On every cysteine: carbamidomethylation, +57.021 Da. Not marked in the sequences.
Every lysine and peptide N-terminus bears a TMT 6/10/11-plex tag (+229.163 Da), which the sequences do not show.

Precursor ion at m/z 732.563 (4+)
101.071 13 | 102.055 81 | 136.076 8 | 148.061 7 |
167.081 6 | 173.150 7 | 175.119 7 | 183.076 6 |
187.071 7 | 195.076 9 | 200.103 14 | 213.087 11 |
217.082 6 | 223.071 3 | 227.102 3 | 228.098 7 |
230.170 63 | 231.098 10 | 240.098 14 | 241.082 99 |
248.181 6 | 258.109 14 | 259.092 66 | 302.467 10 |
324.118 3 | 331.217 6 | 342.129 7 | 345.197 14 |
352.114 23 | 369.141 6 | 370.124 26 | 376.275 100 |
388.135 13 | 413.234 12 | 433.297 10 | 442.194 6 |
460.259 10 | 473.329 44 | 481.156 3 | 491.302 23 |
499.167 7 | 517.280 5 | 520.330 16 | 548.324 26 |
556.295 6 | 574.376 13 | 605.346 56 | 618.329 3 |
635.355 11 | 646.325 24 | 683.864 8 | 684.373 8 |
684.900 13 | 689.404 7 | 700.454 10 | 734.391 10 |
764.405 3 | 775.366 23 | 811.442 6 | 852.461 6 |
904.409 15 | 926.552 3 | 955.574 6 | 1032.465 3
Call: TEGEEEQEEEEEEEEEEGGDK
ID confidence: 99%
Not ruled out: none close
Molecular formula: C111[13C]8H181N25[15N]2O58; Cleavages seen: 12 of 20; Source protein: Protein canopy homolog 4 (CNPY4, Q8N129); Residues: 213-233; Species: Homo sapiens; Measured neutral mass: 2926.223 Da
Marked peaks: 101.071 Q immonium; 102.055 E immonium; 230.170 tag ion; 331.217 b1; 370.124 int(EEE-H2O); 376.275 y1; 388.135 int(EEE); 460.259 b2; 491.302 y2; 517.280 b3; 548.324 y3; 605.346 y4; 618.329 a4; 646.325 b4; 734.391 y5; 775.366 b5; 904.409 b6; 1032.465 b7

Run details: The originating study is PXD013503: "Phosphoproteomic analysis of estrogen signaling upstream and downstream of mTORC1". Origin (species): Homo sapiens. Conditions of this sample: strain: MCF-7; material: cells; mixed conditions: estrogen; estrogen plus rapamycin. Instrument for these spectra: Q Exactive.